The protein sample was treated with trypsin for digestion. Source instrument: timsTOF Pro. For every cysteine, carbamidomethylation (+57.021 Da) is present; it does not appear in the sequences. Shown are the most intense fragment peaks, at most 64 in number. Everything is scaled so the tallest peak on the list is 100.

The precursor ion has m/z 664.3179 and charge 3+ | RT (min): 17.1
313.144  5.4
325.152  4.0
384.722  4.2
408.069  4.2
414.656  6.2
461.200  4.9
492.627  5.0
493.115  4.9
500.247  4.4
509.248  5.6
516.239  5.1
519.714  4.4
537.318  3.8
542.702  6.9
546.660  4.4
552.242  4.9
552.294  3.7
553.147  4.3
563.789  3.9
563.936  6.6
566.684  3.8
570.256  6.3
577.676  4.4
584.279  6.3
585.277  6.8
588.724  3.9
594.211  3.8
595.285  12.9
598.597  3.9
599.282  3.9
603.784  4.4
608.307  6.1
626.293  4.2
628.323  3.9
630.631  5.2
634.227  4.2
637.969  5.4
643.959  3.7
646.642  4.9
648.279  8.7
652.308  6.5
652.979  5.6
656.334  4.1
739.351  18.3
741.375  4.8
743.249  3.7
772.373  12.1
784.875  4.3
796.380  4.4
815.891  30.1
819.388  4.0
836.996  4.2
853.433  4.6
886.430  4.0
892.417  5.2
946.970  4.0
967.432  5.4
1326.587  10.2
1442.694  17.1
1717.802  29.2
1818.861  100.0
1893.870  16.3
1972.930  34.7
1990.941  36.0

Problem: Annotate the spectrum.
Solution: 608.307 is y5, 739.351 is y6, 1442.694 is y12, 772.373 is y13^2, 815.891 is y14^2, 1717.802 is y15, 1818.861 is y16, 630.631 is y17^3, 570.256 is b11^2, 1990.941 is p

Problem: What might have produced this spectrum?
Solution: TATSSTTSQHHIMGVYNR
Confidence: 0.99